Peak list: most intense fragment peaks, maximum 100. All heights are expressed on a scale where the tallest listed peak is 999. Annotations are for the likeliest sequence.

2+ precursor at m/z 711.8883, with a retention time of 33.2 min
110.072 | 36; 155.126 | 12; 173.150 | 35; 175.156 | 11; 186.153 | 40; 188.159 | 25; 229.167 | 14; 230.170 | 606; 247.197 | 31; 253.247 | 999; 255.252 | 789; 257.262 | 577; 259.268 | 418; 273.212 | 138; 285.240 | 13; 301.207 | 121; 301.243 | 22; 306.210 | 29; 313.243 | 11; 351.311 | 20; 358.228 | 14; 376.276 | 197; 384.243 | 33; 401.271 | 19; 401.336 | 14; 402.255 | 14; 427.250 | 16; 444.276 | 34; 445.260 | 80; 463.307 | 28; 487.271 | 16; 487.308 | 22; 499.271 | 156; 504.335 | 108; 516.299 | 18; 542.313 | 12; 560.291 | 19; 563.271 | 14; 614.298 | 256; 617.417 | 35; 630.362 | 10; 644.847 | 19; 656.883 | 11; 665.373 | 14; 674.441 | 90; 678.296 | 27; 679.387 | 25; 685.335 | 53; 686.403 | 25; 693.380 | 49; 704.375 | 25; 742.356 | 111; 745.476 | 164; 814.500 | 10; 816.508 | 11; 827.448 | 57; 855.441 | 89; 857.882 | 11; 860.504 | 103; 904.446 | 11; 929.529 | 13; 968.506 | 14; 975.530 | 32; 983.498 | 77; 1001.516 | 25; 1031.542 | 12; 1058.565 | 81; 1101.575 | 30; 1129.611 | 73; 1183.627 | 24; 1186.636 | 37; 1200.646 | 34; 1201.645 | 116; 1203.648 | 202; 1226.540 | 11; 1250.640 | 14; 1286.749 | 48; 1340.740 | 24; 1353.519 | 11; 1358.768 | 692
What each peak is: 376.276 -> y1+; 504.335 -> y2+; 617.417 -> y3+; 674.441 -> y4+; 745.476 -> y5+; 860.504 -> y6+; 975.530 -> y7+; 301.207 -> b1+; 563.271 -> b3+; 678.296 -> b4+; 487.308 -> y2-NH3+; 1058.565 -> y8-CH4SO+; 384.243 -> b2-CH4SO+; 499.271 -> b3-CH4SO+; 614.298 -> b4-CH4SO+; 685.335 -> b5-CH4SO+; 742.356 -> b6-CH4SO+; 855.441 -> b7-CH4SO+; 983.498 -> b8-CH4SO+; 273.212 -> a1+; 230.170 -> intact tag
Ranking:
1. (tmt)-AM(ox)DDAGLQK(tmt) (confidence 0.90)
Modified residues: a TMT 6/10/11-plex tag on the N-terminus, oxidation on M2 and a TMT 6/10/11-plex tag on K9
Mass error: +2.1 ppm
Matched intensity: 33%
Cleavages seen: 8 of 8
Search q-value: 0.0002
Neutral mass: 1421.762 Da
Order taken from the database: none

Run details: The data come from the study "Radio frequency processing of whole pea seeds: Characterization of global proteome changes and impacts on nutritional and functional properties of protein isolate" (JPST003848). Sample source (organism): Lathyrus oleraceus subsp. oleraceus. Experimental condition: material: seed protein isolate. Proteins were subjected to digestion with trypsin. The data come from Q Exactive.